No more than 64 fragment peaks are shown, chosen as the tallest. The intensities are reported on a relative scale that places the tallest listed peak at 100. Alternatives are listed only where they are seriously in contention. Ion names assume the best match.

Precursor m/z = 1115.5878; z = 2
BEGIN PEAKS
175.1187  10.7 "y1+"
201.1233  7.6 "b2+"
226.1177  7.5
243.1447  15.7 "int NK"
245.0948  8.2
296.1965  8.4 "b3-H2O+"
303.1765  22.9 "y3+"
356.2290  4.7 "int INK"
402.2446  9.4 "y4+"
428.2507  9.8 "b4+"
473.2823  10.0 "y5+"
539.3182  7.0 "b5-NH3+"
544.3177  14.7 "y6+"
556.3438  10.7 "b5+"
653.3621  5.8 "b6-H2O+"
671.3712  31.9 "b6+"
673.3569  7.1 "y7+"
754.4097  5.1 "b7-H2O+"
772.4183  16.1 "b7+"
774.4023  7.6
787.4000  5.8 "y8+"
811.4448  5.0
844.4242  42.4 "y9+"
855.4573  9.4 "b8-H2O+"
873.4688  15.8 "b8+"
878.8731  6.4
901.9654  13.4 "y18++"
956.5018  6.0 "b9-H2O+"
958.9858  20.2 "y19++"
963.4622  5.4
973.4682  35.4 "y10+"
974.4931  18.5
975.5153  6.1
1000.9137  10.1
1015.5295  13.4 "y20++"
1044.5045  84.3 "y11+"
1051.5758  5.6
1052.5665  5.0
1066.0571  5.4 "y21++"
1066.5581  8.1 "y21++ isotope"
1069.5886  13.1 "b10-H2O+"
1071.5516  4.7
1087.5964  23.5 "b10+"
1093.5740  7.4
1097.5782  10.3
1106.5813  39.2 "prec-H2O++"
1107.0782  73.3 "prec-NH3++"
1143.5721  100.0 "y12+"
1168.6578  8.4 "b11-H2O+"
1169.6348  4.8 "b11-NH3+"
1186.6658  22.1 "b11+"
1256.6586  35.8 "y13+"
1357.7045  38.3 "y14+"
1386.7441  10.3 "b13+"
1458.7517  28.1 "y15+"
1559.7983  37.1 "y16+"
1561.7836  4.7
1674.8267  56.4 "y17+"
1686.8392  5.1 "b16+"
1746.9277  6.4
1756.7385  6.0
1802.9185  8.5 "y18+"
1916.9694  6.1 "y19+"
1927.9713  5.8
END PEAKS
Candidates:
1. VTINKDTTTIVAEGNEAAVGAR [0.99]
Theoretical neutral mass: 2229.1601 Da
Error: +0.4 ppm
Cleavages seen: 20 of 21
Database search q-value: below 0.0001

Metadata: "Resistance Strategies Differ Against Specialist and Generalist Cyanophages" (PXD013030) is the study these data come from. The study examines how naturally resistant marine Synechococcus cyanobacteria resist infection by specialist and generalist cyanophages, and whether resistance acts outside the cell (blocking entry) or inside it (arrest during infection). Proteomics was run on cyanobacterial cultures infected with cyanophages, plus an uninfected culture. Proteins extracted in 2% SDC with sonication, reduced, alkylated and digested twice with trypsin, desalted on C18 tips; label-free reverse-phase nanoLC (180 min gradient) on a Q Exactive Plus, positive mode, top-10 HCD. Recorded for this sample: organism: Synechococcus; treatment: cyanophage infection. Peptides were generated by digestion with trypsin. The peptide ions were fragmented by HCD.